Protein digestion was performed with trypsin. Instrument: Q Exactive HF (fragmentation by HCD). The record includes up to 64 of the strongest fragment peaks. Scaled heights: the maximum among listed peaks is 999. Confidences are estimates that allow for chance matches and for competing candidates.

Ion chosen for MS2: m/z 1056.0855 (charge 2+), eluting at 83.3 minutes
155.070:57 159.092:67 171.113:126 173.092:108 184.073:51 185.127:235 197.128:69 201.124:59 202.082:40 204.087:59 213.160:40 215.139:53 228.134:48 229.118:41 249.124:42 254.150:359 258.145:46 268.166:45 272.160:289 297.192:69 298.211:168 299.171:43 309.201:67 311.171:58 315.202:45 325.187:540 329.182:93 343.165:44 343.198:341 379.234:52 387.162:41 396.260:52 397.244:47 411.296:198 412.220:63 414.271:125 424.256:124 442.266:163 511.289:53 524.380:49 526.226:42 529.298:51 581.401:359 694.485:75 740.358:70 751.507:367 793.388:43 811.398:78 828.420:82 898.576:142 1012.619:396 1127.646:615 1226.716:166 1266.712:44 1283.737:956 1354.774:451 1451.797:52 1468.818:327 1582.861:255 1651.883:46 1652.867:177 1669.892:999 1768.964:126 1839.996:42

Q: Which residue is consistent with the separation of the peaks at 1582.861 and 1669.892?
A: Peak-to-peak difference 87.031; matches serine (S), residue mass 87.032.

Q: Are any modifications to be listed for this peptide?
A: Yes (a heavy SILAC label on R21).

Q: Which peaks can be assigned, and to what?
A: [(171.113, "b2"), (173.092, "internal-TA"), (184.073, "internal-SN-H2O"), (185.127, "y1"), (197.128, "internal-LT-H2O"), (202.082, "internal-SN"), (215.139, "internal-LT"), (228.134, "internal-AGV"), (254.150, "b3-H2O"), (258.145, "internal-AVS"), (272.160, "b3"), (298.211, "y2"), (315.202, "a4"), (325.187, "b4-H2O"), (343.198, "b4"), (387.162, "internal-SNNA"), (411.296, "y3"), (414.271, "a5"), (424.256, "b5-H2O"), (442.266, "b5"), (511.289, "b6-H2O"), (524.380, "y4"), (529.298, "b6"), (581.401, "y5"), (694.485, "y6"), (740.358, "b8-NH3"), (751.507, "y7"), (811.398, "b9-NH3"), (828.420, "b9"), (898.576, "y8"), (1012.619, "y9"), (1127.646, "y10"), (1226.716, "y11"), (1266.712, "y12-NH3"), (1283.737, "y12"), (1354.774, "y13"), (1451.797, "y14-NH3"), (1468.818, "y14"), (1582.861, "y15"), (1651.883, "y16-H2O"), (1652.867, "y16-NH3"), (1669.892, "y16"), (1768.964, "y17"), (1839.996, "y18")]

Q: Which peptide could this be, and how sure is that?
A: GLTAVSNNAGVDNFGLGLLLR(+10.01) (confidence 0.90)

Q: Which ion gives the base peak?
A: m/z 1669.892 = y16; the last 16 residues (SNNAGVDNFGLGLLLR), charge 1+.

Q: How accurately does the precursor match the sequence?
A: The calculated m/z comes out at 1056.0778, for an error of +7.3 ppm.

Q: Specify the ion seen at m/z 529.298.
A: The m/z 529.298 peak is b6, meaning the first 6 residues (GLTAVS), charge 1+.

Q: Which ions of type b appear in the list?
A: b2, b3, b4, b5, b6 and b9.